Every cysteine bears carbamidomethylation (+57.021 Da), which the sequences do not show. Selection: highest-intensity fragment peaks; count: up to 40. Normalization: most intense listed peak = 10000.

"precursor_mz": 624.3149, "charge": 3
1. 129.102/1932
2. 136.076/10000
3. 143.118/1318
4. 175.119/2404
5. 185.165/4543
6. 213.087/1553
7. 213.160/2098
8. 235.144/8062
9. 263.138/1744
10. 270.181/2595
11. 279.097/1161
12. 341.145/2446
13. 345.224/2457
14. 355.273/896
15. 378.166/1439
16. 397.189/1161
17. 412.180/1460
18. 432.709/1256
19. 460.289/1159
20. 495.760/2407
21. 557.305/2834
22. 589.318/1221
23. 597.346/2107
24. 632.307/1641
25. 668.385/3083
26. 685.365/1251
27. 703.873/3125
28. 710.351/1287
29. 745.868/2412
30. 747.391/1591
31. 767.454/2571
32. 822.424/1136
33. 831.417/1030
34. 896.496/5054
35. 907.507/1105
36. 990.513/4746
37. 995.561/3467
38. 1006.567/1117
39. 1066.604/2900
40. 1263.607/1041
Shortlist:
#1 VYDSPDQAVEVAHTALR (99%)
Chemical formula: C81H127N23O28; Theoretical neutral mass: 1869.9221 Da; Precursor mass error: +0.4 ppm; Share of listed intensity explained: 58%; Bond coverage: 11 of 16; Protein: Adenosine deaminase (Adenosine aminohydrolase) (FRAAL6786, Q0RAY1); Residues: 112-128; Species: Frankia alni; Precursor neutral mass: 1869.923 Da
Fragment annotation: Imm-Y = 136.076; y1 = 175.119; int. PD = 213.087; a2 = 235.144; b2 = 263.138; int. YD = 279.097; int. PDQ = 341.145; b3 = 378.166; int. PDQA = 412.180; y4 = 460.289; y11-NH3²⁺ = 589.318; y5 = 597.346; y6 = 668.385; y13²⁺ = 703.873; y14²⁺ = 747.391; y7 = 767.454; y8 = 896.496; y9 = 995.561; y10 = 1066.604

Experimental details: organism=Frankia alni ACN14a. For digestion, trypsin was used. Source instrument: Q Exactive.